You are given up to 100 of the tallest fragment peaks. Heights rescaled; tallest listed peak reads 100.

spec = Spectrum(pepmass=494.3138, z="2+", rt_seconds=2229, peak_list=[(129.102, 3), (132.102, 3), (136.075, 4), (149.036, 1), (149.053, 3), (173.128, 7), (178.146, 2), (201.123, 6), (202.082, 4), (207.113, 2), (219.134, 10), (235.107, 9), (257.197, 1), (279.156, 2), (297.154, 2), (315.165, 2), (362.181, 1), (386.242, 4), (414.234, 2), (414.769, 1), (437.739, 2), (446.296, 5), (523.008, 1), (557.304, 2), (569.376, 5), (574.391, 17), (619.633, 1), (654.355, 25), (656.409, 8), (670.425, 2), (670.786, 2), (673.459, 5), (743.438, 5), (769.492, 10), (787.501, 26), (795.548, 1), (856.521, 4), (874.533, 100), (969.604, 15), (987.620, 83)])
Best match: ISNVKKVSL
Reliability: 0.99
Chemical formula: C44H82N12O13
Calculated mass: 986.6124 Da
Explained intensity: 76%
Bonds covered: 8 of 8
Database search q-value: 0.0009
From protein: Cytosolic 10-formyltetrahydrofolate dehydrogenase (ALDH1L1, O75891)
Protein positions: 664-672
Measured neutral mass: 986.613 Da
Stretches of unproven order: none
Annotated peaks: 874.533 [y8], 987.620 [prec], 787.501 [y7], 574.391 [y5], 769.492 [b7], 219.134 [y2], 173.128 [a2], 201.123 [b2], 446.296 [y4], 673.459 [y6], 202.082 [internal SN], 856.521 [b8], 386.242 [a4], 132.102 [y1], 414.234 [b4], 315.165 [b3], 670.425 [b6], 297.154 [b3-H2O], 257.197 [internal KK]

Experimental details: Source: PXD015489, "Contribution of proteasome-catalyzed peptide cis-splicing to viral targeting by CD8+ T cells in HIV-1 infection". Sampled organism(s): Homo sapiens. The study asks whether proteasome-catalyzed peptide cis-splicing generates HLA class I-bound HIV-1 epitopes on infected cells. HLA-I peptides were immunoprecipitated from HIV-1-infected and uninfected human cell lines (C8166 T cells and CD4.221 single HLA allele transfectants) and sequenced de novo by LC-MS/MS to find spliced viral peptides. Cells lysed, HLA-I complexes immunoprecipitated with W6/32, peptides acid-eluted, RP-HPLC fractionated (odd/even pools without beta2-microglobulin), label-free LC-MS/MS on Orbitrap Fusion Lumos with de novo sequencing. Conditions of this sample: strain: CD4.221 HLA-C*03:03 transfectant; material: B cell line cells; treatment: HIV-1 NL4-3 infection; extract: HLA class I-bound peptides (W6/32 immunoprecipitation). No protease step here; the peptides were measured undigested. Acquisition instrument: Orbitrap Fusion Lumos.